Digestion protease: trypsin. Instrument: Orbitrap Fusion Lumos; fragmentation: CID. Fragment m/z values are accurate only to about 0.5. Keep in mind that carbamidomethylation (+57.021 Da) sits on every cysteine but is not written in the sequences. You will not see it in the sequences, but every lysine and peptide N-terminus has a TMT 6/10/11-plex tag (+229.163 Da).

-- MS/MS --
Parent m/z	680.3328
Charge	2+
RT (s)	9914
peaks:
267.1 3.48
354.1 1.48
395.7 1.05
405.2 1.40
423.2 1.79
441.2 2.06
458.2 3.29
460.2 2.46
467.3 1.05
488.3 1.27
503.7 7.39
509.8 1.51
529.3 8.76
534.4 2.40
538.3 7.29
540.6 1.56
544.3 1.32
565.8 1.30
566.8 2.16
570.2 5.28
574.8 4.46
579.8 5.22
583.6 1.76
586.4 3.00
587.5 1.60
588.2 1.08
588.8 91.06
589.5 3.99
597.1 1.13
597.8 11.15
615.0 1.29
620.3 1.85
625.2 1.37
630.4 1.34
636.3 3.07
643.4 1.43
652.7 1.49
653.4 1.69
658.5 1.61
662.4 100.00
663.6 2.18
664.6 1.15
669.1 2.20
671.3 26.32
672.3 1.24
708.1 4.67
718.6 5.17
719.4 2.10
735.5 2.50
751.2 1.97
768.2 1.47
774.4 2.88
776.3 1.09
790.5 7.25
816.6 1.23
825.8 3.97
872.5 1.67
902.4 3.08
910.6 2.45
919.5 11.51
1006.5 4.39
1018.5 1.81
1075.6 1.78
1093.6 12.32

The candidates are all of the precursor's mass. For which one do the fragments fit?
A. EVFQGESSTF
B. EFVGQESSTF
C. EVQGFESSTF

C, i.e. EVQGFESSTF. The matched b and y ions number 10 for A, 9 for B and 13 for C.

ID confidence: 0.99
Peak labels: precursor-18(2+) 671.3; b8 1093.6; b6 919.5; b5 790.5; y5 570.2; b7 1006.5; y2 267.1; b2 458.2; b3 586.4; y7 774.4; y4 441.2